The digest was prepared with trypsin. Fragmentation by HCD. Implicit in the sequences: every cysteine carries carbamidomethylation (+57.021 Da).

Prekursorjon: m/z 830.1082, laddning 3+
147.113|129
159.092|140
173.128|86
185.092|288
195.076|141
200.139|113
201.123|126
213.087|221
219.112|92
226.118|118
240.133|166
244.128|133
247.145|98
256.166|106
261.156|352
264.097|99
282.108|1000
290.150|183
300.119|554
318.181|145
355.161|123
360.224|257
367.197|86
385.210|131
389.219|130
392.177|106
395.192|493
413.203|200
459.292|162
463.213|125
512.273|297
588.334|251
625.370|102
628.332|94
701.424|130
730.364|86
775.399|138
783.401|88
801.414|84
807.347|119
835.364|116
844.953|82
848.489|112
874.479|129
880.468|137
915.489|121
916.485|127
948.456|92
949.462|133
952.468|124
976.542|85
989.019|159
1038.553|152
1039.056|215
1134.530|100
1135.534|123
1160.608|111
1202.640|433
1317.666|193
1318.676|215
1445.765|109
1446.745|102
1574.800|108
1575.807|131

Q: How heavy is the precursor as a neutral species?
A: The expression (m/z − 1.00728) × 3 evaluates to 2487.303 Da.

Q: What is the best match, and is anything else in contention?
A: DPSIVFAAIEKDPEQFIEVVNK (prob. 0.99)

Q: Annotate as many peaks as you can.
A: y1 147.11 | y2 261.16 | y3 360.22 | y4 459.29 | y5 588.33 | y6 701.42 | y7 848.49 | y8 976.54 | y10 1202.64 | y11 1317.67 | y12 1445.77 | y13 1574.80 | y16++ 915.49 | y17++ 989.02 | y18++ 1038.55 | b2 213.09 | b3 300.12 | b4 413.20 | b5 512.27 | b8 801.41 | y2-NH3 244.13 | b2-H2O 195.08 | b3-H2O 282.11 | b4-H2O 395.19 | b8-H2O 783.40 | a2 185.09 | a4 385.21 | internal-SI-CO 173.13 | internal-SI 201.12 | internal-FA 219.11 | internal-VF 247.15 | internal-AAI 256.17 | internal-FAA 290.15 | internal-VFA 318.18 | internal-PEQ 355.16 | internal-QFI 389.22 | y18++ M+1 1039.06 | y11 M+1 1318.68 | y13 M+1 1575.81

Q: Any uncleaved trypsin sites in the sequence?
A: n = 1; after K11.

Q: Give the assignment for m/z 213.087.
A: The ion b2 gives the peak at m/z 213.087; it corresponds to the first 2 residues (DP), charge 1+.

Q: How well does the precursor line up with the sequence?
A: A theoretical m/z of 830.1038 puts the error at +5.2 ppm.